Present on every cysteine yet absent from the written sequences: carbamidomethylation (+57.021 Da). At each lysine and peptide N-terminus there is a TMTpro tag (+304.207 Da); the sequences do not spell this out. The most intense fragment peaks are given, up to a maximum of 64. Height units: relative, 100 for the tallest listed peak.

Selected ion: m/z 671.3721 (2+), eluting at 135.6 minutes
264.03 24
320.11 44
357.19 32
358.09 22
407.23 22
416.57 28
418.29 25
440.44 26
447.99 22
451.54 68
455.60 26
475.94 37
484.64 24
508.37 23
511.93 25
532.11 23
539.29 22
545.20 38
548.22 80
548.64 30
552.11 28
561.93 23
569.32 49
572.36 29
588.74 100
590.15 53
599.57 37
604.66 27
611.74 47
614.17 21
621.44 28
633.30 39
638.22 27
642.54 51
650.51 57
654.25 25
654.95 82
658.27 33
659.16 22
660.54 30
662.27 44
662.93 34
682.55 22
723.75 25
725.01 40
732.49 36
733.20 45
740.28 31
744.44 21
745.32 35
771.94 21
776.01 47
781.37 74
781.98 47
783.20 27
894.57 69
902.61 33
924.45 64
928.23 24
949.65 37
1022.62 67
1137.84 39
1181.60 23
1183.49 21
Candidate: LTYVLQDW
Confidence in the match: firm, 98%
Precursor mass error: -0.3 ppm; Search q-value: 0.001; From protein: Rab3 GTPase-activating protein catalytic subunit (Rab3gap1, Q80UJ7); Cleavage: one end was not made by the enzyme; Residues whose order the peaks leave open: T2-Y3, D7-W8
Labelled peaks:
264.03 24 (none)
320.11 44 (y2)
357.19 32 (none)
358.09 22 (none)
407.23 22 (none)
416.57 28 (none)
418.29 25 (b1)
440.44 26 (none)
447.99 22 (none)
451.54 68 (none)
455.60 26 (none)
475.94 37 (none)
484.64 24 (none)
508.37 23 (none)
511.93 25 (none)
532.11 23 (none)
539.29 22 (none)
545.20 38 (none)
548.22 80 (none)
548.64 30 (none)
552.11 28 (none)
561.93 23 (none)
569.32 49 (none)
572.36 29 (none)
588.74 100 (none)
590.15 53 (none)
599.57 37 (none)
604.66 27 (none)
611.74 47 (none)
614.17 21 (none)
621.44 28 (none)
633.30 39 (none)
638.22 27 (none)
642.54 51 (none)
650.51 57 (none)
654.25 25 (none)
654.95 82 (none)
658.27 33 (none)
659.16 22 (none)
660.54 30 (none)
662.27 44 (parent-H2O++)
662.93 34 (none)
682.55 22 (b3)
723.75 25 (none)
725.01 40 (none)
732.49 36 (none)
733.20 45 (none)
740.28 31 (none)
744.44 21 (none)
745.32 35 (none)
771.94 21 (none)
776.01 47 (none)
781.37 74 (b4)
781.98 47 (none)
783.20 27 (none)
894.57 69 (b5)
902.61 33 (none)
924.45 64 (y7)
928.23 24 (none)
949.65 37 (none)
1022.62 67 (b6)
1137.84 39 (none)
1181.60 23 (none)
1183.49 21 (none)

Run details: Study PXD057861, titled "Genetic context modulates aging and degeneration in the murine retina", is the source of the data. The sample was taken from Mus musculus. Recorded for this sample: material: retina; mixed conditions: nine mouse strains at 4, 12 and 18 months, both sexes, plus pooled carrier channel. Proteolysis was carried out with trypsin. The mass spectrometer used was Orbitrap Eclipse, with CID as the fragmentation method. Fragments were measured at unit resolution, so match them within 0.5 m/z.